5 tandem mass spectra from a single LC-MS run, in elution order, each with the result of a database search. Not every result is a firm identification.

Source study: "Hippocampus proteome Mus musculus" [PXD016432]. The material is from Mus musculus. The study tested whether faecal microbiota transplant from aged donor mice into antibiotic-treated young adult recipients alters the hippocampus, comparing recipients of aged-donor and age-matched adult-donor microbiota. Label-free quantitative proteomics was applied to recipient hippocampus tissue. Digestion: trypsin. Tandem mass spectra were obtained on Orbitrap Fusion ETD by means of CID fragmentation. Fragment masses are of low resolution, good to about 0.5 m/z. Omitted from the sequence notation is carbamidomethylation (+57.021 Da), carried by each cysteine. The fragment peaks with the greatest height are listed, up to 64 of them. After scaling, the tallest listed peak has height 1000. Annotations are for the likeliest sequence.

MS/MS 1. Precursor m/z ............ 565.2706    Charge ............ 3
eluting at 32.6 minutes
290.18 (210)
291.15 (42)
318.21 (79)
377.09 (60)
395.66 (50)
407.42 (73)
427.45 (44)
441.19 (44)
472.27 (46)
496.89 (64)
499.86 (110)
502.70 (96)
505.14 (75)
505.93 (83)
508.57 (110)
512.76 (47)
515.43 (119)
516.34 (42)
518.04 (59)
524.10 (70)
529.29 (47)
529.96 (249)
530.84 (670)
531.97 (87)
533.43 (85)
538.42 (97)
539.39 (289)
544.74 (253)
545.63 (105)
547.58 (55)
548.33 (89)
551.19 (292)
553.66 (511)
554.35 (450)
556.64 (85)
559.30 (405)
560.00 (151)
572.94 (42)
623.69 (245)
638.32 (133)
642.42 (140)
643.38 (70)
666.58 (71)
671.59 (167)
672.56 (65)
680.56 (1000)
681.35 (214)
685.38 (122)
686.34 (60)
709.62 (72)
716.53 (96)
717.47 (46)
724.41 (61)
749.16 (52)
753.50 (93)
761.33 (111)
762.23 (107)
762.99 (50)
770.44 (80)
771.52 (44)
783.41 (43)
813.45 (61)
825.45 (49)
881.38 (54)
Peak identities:
472.27	y4
642.42	y6 +GL
770.44	y7 +Q
515.43	y9++ +CV
572.94	y10++ +D
623.69	y11++ +T
680.56	y12++ +N
508.57	y13+++ +Y
825.45	b6
559.30	parent-H2O+++
643.38	y6 iso1
771.52	y7 iso1
Candidates: {"K[+43.0058]YNTDCVQGLTHSK": "tentative", "[+43.0058]-KYNTDCVQGLTHSK": "doubtful"}
Localization is not certain.

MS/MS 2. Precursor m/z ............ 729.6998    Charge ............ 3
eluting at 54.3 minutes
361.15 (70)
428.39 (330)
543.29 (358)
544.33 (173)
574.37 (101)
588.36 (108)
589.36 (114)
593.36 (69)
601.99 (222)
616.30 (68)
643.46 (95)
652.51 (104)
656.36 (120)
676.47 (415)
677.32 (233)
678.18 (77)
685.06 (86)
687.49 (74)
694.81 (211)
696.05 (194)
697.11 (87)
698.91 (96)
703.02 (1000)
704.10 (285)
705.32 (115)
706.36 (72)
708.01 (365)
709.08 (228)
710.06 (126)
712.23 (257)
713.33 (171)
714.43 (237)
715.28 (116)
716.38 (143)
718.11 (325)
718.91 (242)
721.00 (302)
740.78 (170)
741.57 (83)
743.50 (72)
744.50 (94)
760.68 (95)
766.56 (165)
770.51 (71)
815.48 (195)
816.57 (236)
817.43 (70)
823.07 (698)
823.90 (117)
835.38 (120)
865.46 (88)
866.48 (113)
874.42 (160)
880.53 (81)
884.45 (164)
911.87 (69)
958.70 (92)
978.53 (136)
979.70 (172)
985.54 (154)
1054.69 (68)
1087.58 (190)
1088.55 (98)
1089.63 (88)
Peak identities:
428.39	y4
543.29	y5 +D
656.36	y6 +I
770.51	y7 +N
884.45	y8 +N
985.54	y9 +T
589.36	b5
874.42	b8 +ATL
601.99	b11++ +SQI
652.51	b12++ +T
766.56	b14++ +NN
823.07	b15++ +I
880.53	b16++ +D
978.53	b18++ +PV
866.48	y8-H2O
743.50	b7-H2O
544.33	y5 iso1
Candidates: {"[+43.0058]-KACADATLSQITNNIDPVGR": "leaning", "K[+43.0058]ACADATLSQITNNIDPVGR": "doubtful"}
Localization is not certain.

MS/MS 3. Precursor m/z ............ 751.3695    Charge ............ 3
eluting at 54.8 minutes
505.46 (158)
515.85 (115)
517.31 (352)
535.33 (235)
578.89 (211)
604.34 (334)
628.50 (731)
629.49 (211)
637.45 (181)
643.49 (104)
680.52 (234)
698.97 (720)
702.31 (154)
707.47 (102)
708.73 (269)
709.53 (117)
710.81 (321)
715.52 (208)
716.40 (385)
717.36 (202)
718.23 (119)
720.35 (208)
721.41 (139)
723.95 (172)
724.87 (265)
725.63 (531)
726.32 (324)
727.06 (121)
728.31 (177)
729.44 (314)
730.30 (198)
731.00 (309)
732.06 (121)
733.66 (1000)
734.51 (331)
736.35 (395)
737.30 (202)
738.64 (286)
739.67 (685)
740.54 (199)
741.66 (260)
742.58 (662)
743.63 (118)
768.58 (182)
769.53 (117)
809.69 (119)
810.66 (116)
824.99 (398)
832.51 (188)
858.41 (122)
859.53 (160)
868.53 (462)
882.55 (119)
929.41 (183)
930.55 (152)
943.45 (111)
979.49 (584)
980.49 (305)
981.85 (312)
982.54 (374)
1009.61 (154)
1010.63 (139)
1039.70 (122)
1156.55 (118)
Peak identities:
517.31	y4
604.34	y5 +S
832.51	y7 +DI
979.49	y8 +F
733.66	y14++
858.41	b9
929.41	b10 +A
515.85	b11++ +T
637.45	b14++ +GSV
710.81	b15++ +F
768.58	b16++ +D
824.99	b17++ +I
868.53	b18++ +S
981.85	b20++ +NL
1039.70	b21++ +D
980.49	y8 iso1
Candidates: {"[+43.0058]-RGTGGVDTAATGSVFDISNLDR": "tentative"}

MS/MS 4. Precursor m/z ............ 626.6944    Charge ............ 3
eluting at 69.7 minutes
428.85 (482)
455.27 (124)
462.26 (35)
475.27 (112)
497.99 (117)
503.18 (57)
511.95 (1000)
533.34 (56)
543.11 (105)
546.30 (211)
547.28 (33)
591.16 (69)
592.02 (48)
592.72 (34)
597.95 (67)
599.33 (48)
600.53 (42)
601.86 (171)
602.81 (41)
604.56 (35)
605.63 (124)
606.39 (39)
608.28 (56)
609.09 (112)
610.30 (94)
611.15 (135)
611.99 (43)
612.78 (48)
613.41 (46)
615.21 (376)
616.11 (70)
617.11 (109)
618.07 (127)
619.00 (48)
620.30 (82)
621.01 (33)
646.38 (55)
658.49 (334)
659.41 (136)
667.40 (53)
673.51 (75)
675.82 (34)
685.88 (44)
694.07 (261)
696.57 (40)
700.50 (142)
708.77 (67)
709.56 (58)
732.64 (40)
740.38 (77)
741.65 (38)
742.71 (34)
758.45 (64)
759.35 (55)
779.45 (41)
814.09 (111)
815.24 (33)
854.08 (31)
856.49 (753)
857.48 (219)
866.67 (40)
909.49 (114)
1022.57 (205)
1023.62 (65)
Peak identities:
462.26	y4
533.34	y5 +A
646.38	y6 +L
856.49	y8 +PL
428.85	y8++
732.64	y14++
854.08	y17++ +EGG
909.49	b9
455.27	b9++
1022.57	b10 +I
511.95	b10++
617.11	b12++ +PL
673.51	b13++ +L
857.48	y8 iso1
1023.62	b10 iso1
Candidates: {"[+43.0058]-KEGGLGPLNIPLLADVTK": "leaning", "K[+43.0058]EGGLGPLNIPLLADVTK": "doubtful"}
Localization is not certain.

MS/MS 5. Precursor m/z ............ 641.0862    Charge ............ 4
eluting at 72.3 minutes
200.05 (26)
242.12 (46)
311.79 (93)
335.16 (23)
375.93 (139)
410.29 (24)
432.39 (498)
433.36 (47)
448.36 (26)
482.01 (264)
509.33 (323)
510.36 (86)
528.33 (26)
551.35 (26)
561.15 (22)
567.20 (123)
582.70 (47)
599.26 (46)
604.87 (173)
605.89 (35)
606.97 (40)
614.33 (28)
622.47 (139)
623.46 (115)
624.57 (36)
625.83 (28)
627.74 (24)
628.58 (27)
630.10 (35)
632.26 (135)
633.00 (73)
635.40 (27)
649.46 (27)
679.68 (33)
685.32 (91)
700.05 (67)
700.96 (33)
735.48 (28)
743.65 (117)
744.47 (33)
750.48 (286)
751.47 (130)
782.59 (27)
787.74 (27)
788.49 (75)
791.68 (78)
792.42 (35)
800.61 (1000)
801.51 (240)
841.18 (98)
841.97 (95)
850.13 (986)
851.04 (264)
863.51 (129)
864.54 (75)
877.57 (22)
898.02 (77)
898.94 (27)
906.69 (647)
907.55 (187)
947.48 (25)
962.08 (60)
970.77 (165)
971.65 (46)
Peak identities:
649.46	y10++
700.05	y11++ +T
743.65	y12++ +S
800.61	y13++ +N
850.13	y14++ +V
567.20	y14+++
906.69	y15++ +L
604.87	y15+++
970.77	y16++ +Q
685.32	y17+++ +L
200.05	b1 +[+43.0058]-R
410.29	b3 +PL
509.33	b4 +V
622.47	b5 +L
311.79	b5++
750.48	b6 +Q
375.93	b6++
863.51	b7 +L
432.39	b7++
482.01	b8++ +V
633.00	b11++ +NST
510.36	b4 iso1
751.47	b6 iso1
864.54	b7 iso1
Candidates: {"[+43.0058]-RPLVLQLVNSTTEYAEFLHCK": "leaning"}